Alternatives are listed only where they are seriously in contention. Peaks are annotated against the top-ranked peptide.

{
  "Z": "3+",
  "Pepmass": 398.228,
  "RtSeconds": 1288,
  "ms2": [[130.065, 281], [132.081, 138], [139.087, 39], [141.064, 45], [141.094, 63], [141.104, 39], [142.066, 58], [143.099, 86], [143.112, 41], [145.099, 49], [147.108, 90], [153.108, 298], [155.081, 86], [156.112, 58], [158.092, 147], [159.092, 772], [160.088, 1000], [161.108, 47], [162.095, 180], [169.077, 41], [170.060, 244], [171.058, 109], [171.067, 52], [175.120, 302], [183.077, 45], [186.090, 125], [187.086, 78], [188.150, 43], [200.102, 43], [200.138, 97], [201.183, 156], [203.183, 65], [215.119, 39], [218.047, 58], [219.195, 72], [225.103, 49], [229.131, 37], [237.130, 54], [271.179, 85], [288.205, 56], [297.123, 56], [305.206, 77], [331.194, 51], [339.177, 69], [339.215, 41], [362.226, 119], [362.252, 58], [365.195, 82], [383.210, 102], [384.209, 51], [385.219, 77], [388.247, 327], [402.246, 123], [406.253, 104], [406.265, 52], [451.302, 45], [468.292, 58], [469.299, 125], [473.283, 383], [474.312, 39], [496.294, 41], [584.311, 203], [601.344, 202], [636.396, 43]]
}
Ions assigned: y1-NH3 at 158.092, imm(W) at 159.092, y1 at 175.120, y2-NH3 at 271.179, y2 at 288.205, y3-NH3 at 385.219, y3 at 402.246, b1 at 406.265, y4 at 473.283, y5-NH3 at 584.311, y5 at 601.344
Peptide matches: {"(itraq8)-TWQANLR": "confident, 99%"}
Mods: an iTRAQ 8-plex tag on the N-terminus
Molecular formula: C46[13C]7H85N16[15N]O14
Share of listed intensity explained: 30%
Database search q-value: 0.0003
Protein's organism: Mus musculus
Observed mass: 1191.662 Da
Order not shown by the fragments: none

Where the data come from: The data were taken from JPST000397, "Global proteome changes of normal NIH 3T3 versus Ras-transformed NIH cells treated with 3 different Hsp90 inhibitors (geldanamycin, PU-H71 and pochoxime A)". The sample is from Mus musculus. Sample details: material: cultured fibroblast cells; time: 24 h treatment; medium: DMEM with 10% fetal bovine serum; mixed in run: normal NIH-3T3 and Ras-transformed NIH-3T3 cells treated with vehicle (DMSO), geldanamycin, PU-H71 or pochoxime A. The protease used was trypsin. Spectrometer: TripleTOF 5600.